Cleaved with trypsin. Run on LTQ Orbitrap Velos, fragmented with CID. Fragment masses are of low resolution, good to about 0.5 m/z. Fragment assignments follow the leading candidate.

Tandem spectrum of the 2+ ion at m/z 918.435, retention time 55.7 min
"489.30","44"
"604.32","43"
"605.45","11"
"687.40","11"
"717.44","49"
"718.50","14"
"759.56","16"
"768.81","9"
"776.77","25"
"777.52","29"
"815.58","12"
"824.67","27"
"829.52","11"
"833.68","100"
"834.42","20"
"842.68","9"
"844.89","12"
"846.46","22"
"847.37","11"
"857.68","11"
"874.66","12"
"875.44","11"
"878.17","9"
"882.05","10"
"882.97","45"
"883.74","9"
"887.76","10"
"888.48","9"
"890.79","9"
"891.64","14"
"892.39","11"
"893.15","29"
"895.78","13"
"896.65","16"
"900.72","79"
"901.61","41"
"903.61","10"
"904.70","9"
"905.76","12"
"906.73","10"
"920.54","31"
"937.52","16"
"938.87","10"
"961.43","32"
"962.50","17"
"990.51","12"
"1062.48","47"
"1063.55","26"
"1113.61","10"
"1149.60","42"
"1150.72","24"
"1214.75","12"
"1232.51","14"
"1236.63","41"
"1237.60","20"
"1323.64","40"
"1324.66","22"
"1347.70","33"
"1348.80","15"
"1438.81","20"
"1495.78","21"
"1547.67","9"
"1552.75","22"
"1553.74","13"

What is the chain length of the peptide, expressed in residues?
Residue count: 18.

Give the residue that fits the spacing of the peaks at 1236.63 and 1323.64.
Spacing 87.01 -> serine (S), residue mass 87.03.

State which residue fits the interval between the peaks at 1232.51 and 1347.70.
Observed difference: 115.19. Matching residue: aspartate (D). Residue mass: 115.03.

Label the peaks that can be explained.
489.30,y(4)+
604.32,y(5)+
605.45,y(5)+ 13C
687.40,b(8)+
717.44,y(6)+
718.50,y(6)+ 13C
833.68,y(16)++
846.46,y(7)+
847.37,y(7)+ 13C
961.43,y(8)+
962.50,y(8)+ 13C
990.51,b(11)+
1062.48,y(9)+
1063.55,y(9)+ 13C
1149.60,y(10)+
1150.72,y(10)+ 13C
1232.51,b(13)+
1236.63,y(11)+
1237.60,y(11)+ 13C
1323.64,y(12)+
1324.66,y(12)+ 13C
1347.70,b(14)+
1348.80,b(14)+ 13C
1438.81,y(13)+
1495.78,y(14)+
1547.67,b(16)+
1552.75,y(15)+
1553.74,y(15)+ 13C

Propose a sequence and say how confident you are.
GLLGGDSSSTDELDSINR
Confidence in the match: 99%

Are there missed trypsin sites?
None present.

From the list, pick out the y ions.
y4, y5, y6, y7, y8, y9, y10, y11, y12, y13, y14, y15 and y16.

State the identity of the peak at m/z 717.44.
m/z 717.44 is due to y(6)+, that is, the last 6 residues (LDSINR), charge 1+.